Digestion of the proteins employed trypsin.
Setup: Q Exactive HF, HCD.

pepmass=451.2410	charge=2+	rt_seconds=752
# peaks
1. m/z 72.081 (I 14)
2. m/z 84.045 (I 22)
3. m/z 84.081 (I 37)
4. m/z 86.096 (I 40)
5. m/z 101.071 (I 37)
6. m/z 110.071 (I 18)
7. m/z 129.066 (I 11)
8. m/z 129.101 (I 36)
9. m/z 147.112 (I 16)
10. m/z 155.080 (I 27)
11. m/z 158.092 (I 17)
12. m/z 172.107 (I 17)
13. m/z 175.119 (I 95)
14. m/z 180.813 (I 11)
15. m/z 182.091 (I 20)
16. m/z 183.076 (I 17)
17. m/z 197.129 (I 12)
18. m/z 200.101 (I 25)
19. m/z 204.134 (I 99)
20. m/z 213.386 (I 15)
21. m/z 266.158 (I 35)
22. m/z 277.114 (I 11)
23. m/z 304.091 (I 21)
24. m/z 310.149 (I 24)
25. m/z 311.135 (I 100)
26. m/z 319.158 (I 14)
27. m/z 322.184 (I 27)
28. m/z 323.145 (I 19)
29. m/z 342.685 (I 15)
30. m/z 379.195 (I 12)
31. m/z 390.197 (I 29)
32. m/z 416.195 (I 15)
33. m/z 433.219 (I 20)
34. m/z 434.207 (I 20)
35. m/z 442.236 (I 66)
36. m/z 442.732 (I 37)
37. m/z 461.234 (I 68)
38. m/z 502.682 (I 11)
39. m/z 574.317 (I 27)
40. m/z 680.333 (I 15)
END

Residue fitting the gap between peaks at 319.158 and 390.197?
For a gap of 71.039, the match is alanine (A), with residue mass 71.037.

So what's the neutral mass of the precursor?
Subtract 1.00728 from the m/z and multiply the result by 2: 900.467 Da.

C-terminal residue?
Lysine, i.e. K.

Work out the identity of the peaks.
84.045 [imm. Q-17] | 84.081 [imm. K-17] | 86.096 [imm. L/I] | 101.071 [a1] | 129.101 [y1-18] | 147.112 [y1] | 172.107 [a2] | 182.091 [b2-18] | 183.076 [b2-17] | 200.101 [b2] | 204.134 [y2] | 310.149 [b3-18] | 311.135 [b3-17] | 319.158 [y3] | 342.685 [y7-18^2] | 390.197 [y4] | 442.236 [precursor-18^2] | 442.732 [precursor-17^2] | 461.234 [y5] | 574.317 [y6] | 680.333 [b7-18]

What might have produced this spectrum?
QAQLAADGK, 0.99

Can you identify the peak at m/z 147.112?
Peak m/z 147.112 -> y1: the last residue (K), charge 1+.

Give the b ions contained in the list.
b2.

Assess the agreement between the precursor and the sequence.
theoretical_mz=451.2405; error=+1.1 ppm.

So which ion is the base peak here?
The peak at m/z 311.135 is the ion b3-17, which here means the first 3 residues (QAQ), charge 1+ after loss of ammonia.